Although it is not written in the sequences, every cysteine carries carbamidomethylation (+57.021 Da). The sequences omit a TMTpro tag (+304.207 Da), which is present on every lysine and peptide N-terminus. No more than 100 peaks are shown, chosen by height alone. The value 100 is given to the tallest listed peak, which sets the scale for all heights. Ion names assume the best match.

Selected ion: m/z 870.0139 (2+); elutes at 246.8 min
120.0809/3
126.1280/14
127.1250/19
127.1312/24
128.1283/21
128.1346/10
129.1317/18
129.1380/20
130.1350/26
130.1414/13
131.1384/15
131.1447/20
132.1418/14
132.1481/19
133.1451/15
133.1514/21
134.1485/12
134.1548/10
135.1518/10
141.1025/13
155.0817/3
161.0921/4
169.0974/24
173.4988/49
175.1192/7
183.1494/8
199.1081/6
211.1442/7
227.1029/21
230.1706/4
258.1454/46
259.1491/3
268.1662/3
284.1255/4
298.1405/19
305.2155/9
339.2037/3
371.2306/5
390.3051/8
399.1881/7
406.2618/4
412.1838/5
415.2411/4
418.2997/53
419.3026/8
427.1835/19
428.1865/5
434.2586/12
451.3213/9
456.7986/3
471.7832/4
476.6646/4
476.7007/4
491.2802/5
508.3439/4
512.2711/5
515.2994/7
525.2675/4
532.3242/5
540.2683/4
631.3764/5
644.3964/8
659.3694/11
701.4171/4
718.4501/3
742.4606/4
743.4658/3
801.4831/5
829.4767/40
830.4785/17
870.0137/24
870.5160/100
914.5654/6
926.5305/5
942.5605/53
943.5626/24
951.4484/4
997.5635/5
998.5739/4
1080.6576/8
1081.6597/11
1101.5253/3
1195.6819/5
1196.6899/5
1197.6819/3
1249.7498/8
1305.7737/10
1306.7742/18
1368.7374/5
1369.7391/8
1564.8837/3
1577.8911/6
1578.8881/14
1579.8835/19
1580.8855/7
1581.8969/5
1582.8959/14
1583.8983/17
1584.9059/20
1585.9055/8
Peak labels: y(1) +R 175.1192; y(4) +PIF 532.3242; y(6) +PL 742.4606; y(10) 1080.6576; y(13) +GPA 1305.7737; b(1) +E 434.2586; b(2) +G 491.2802; b(4) +PA 659.3694; b(7) +PLG 926.5305; b(8) +A 997.5635; y(4)-NH3 515.2994; a(1) 406.2618; a(4) 631.3764; precursor 2+ 870.0137; imm(F) 120.0809; tag ion 305.2155; tag reporter 126.1280; tag reporter 127.1250; tag reporter 127.1312; tag reporter 128.1283; tag reporter 128.1346; tag reporter 129.1317; tag reporter 129.1380; tag reporter 130.1350; tag reporter 130.1414; tag reporter 131.1384; tag reporter 131.1447; tag reporter 132.1418; tag reporter 132.1481; tag reporter 133.1451; tag reporter 133.1514; tag reporter 134.1485; tag reporter 134.1548; tag reporter 135.1518; y(6) 13C 743.4658; b(8) 13C 998.5739
Top hit: EGPAPLGAPLPIFR, 90%
Formula: C76[13C]7H132N18[15N]2O20
Monoisotopic mass: 1738.0102 Da
Precursor error: +1.7 ppm
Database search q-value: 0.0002
Source protein: Fatty acid desaturase 3 (Fads3, Q9JJE7)
Position in protein: 15-28
Taxon: Mus musculus
Precursor neutral mass: 1738.013 Da
Order not shown by the fragments: P3-A4, P5-G7, P9-L10, P11-F13

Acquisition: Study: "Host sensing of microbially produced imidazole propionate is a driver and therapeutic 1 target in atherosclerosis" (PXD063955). The sample is from Mus musculus. The sample was digested using trypsin. Data were collected with HCD fragmentation on Orbitrap Fusion.